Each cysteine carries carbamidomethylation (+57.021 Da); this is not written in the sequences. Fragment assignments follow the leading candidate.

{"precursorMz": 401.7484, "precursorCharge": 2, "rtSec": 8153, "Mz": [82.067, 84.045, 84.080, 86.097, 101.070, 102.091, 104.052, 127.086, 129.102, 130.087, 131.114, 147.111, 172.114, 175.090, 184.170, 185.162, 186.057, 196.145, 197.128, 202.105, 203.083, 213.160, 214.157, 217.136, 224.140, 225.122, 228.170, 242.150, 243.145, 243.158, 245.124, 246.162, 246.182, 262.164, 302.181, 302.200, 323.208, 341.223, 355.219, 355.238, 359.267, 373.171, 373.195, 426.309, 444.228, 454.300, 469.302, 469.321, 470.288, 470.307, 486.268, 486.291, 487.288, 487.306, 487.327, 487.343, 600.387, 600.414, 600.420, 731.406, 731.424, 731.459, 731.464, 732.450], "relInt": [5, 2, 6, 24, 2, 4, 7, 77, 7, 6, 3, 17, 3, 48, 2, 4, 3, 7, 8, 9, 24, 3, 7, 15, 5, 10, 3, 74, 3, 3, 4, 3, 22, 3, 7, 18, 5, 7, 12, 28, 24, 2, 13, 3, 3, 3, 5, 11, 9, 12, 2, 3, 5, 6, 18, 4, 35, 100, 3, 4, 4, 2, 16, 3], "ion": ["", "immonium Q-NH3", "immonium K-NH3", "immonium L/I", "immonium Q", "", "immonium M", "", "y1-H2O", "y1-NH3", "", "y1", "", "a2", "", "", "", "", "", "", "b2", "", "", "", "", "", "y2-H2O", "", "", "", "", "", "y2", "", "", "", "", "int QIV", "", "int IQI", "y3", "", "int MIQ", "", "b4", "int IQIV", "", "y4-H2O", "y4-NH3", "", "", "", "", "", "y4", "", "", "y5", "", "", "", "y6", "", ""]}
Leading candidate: AMIQIVK
Estimated confidence: 0.99
Calculated mass: 801.4782 Da; Precursor error: +5.0 ppm; Bond coverage: 6 of 6; Neutral mass: 801.482 Da; Residues whose order the peaks leave open: none

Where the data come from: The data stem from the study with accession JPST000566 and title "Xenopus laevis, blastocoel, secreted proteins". Sample source (organism): Xenopus laevis. The protease used was trypsin.